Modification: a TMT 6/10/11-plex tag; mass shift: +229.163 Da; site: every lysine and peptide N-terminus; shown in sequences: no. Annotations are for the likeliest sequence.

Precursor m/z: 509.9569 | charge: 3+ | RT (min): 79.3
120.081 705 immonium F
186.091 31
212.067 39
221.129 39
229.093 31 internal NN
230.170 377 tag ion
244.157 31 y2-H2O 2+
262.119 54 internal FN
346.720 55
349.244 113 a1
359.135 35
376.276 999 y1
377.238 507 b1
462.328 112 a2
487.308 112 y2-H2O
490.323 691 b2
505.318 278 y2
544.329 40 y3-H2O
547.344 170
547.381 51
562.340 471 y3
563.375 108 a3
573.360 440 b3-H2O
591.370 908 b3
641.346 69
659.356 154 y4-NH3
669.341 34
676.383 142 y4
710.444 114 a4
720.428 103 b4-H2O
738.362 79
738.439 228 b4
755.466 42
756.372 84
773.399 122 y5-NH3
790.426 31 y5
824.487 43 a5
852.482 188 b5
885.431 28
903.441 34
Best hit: FLTFNNGEK
Match confidence: 0.99
Modified residues: only the fixed ones | Elemental formula: C65[13C]8H112N14[15N]2O19 | Monoisotopic mass: 1526.8499 Da | Intensity explained: 90% | Bond coverage: 8 of 8 | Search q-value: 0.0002 | Source protein: LD24679p (Ar5, Q9VHX4) | Position in protein: 6-14 | Organism: Drosophila melanogaster | Neutral mass: 1526.849 Da | Order not fixed by the main ion series: none

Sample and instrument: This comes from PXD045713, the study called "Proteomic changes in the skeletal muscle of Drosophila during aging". The biological material was derived from Drosophila melanogaster. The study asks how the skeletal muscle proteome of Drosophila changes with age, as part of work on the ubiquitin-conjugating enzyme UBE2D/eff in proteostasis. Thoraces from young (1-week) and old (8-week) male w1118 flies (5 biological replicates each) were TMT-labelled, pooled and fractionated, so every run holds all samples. Sample conditions: run type: fraction series; strain: w1118; material: thorax (skeletal muscle), male; mixed conditions: age 1 week and 8 weeks; fraction: 12. Digestion: trypsin. Instrument: Orbitrap Fusion, HCD.